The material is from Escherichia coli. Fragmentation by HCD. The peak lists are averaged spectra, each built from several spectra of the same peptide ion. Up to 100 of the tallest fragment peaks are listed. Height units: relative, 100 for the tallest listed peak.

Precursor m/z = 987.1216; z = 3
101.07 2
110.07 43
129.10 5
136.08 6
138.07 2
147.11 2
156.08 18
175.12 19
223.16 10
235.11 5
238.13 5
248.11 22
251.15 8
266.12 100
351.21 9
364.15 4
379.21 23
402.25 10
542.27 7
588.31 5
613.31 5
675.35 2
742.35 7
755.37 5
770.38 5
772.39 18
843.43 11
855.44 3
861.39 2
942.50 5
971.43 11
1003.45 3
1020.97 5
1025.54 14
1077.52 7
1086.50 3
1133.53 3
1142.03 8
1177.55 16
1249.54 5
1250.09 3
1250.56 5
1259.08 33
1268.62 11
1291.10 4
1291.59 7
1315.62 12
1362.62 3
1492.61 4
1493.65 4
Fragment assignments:
ion	m/z
y_1 +R	175.12
y_4 +GAV	402.25
y_6 +GE	588.31
y_7 +S	675.35
y_8 +P	772.39
y_9 +A	843.43
y_10 +V	942.50
b_3 +GAH	266.12
b_4 +I	379.21
b_5 +Y	542.27
b_6 +A	613.31
b_7 +E	742.35
b_8 +I	855.44
y_8-NH3	755.37
y_11-CH4SO	1025.54
b_3-H2O	248.11
a_2	101.07
a_3	238.13
a_4	351.21
internal HI-CO	223.16
internal YA	235.11
internal HI	251.15
internal YAE	364.15
Imm-H	110.07
Imm-Y	136.08
Rank 1: GAHIYAEIVGYGATSDGADM[Oxidation]VAPSGEGAVR, carrying a sodium ion in place of a proton (+21.982 Da) at an undetermined site (highly likely)
Protein's organism: Escherichia coli